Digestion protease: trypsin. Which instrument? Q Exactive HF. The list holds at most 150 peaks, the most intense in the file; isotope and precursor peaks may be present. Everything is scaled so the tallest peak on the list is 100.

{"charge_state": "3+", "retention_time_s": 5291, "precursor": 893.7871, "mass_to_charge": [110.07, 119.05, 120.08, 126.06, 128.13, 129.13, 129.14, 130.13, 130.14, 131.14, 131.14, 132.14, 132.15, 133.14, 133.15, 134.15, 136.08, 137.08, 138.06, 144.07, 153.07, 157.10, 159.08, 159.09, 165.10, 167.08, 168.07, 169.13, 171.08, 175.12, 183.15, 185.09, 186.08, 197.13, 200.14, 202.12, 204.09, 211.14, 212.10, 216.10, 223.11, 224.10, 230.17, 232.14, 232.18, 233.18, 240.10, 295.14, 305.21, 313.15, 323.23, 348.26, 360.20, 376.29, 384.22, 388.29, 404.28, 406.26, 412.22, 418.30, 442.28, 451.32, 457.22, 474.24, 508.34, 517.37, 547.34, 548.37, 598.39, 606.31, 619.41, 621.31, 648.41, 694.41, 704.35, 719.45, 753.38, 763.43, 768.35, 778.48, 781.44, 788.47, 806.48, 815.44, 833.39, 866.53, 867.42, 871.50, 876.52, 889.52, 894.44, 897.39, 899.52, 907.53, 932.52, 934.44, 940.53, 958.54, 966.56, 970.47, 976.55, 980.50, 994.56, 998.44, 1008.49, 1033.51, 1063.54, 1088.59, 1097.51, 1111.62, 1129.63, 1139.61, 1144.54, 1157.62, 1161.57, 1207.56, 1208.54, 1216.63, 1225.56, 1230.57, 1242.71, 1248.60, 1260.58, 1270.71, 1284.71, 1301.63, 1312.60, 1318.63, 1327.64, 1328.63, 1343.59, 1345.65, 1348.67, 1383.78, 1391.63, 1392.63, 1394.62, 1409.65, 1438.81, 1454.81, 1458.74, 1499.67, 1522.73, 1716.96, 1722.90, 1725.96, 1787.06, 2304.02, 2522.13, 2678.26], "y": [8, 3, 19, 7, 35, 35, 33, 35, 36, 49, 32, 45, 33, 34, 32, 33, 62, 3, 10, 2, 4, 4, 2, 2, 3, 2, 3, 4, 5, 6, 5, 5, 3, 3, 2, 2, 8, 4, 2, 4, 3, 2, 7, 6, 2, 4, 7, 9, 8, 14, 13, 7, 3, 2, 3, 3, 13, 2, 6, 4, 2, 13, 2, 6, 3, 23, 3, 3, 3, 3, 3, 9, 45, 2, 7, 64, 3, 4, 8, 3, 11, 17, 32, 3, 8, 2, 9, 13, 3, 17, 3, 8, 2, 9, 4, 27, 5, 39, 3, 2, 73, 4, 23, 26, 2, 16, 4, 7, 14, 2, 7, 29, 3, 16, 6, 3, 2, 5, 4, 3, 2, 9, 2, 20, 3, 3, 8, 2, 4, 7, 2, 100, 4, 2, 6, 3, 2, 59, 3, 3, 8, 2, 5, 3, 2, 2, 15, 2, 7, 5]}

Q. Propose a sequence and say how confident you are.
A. (tmtpro)-VLMASTSYLPSQVTEM(ox)FNQGR
P(correct): 99%

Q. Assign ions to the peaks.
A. F immonium (120.08) | reporter (128.13) | reporter (129.13) | reporter (129.14) | reporter (130.13) | reporter (130.14) | reporter (131.14) | reporter (131.14) | reporter (132.14) | reporter (132.15) | reporter (133.14) | reporter (133.15) | reporter (134.15) | Y immonium (136.08) | Y immonium isotope (137.08) | int PS-28 (157.10) | int AS (159.08) | int PS-18 (167.08) | y1 (175.12) | int LP-28 (183.15) | int PS (185.09) | int LP (211.14) | int SQ (216.10) | y2 (232.14) | int PSQ-18 (295.14) | cleaved tag (305.21) | int PSQ (313.15) | y3 (360.20) | a1 (376.29) | b1 (404.28) | int PSQV (412.22) | y4-17 (457.22) | y4 (474.24) | b2 (517.37) | y5 (621.31) | b3 (648.41) | y6-64 (704.35) | b4 (719.45) | y6 (768.35) | a5 (778.48) | b5-18 (788.47) | b5 (806.48) | y7-64 (833.39) | b6-18 (889.52) | y7 (897.39) | b6 (907.53) | y8-64 (934.44) | a7 (966.56) | b7-18 (976.55) | b7 (994.56) | y8 (998.44) | y9-64 (1033.51) | y9 (1097.51) | a8 (1129.63) | b8-18 (1139.61) | b8 (1157.62) | y10-64 (1161.57) | y10-18 (1207.56) | y10-17 (1208.54) | y10 (1225.56) | a9 (1242.71) | y11-64 (1248.60) | b9 (1270.71) | y11 (1312.60) | y12-64 (1345.65) | y12-18 (1391.63) | y12-18 isotope (1392.63) | y12 (1409.65) | y13-64 (1458.74) | y13 (1522.73)

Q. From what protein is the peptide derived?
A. WD repeat domain phosphoinositide-interacting protein 2 (Wipi2, Q6AY57), residues 280 to 300.

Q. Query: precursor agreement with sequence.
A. The calculated m/z is 893.7862, so the error is +1.0 ppm.